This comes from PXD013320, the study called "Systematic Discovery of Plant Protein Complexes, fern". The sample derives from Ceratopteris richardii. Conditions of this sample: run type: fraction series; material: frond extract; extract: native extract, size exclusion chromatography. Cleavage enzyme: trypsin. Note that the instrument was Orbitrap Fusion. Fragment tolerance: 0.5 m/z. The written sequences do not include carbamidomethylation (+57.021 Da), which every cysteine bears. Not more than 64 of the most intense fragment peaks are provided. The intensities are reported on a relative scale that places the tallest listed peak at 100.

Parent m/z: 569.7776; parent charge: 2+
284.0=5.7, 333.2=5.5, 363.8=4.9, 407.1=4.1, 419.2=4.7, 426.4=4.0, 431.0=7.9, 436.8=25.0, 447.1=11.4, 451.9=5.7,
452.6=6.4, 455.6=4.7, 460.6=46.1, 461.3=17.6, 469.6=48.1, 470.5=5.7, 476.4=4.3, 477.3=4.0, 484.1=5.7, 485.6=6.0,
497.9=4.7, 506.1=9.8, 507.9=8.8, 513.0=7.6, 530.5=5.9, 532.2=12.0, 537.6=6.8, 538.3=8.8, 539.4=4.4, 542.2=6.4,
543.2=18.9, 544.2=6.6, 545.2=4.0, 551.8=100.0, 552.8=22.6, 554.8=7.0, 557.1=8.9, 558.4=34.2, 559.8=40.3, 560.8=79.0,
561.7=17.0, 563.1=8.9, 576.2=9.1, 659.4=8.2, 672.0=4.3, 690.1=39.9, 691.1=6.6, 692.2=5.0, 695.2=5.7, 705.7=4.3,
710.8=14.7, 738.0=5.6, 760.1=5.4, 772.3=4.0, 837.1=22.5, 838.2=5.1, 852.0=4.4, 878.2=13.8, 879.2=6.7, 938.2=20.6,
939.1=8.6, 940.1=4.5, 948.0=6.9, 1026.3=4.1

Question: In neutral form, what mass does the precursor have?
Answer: With 1.00728 as the proton mass, (m/z − 1.00728) × 2 = 1137.541 Da.

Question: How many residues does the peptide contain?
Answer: The peptide is 10 residues long.

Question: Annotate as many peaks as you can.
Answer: b3-H2O 284.0, b4-H2O 431.0, y4 447.1, y8-H2O^2+ 460.6, y8^2+ 469.6, parent-H2O^2+ 560.8, b5 563.1, y5 576.2, y6 690.1, y6 isotope 691.1, b6 692.2, y7 837.1, y7 isotope 838.2, y8 938.2, y8 isotope 939.1

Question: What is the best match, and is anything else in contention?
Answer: LSTFNENASR (confidence 0.99)

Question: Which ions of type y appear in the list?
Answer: y4, y5, y6, y7 and y8.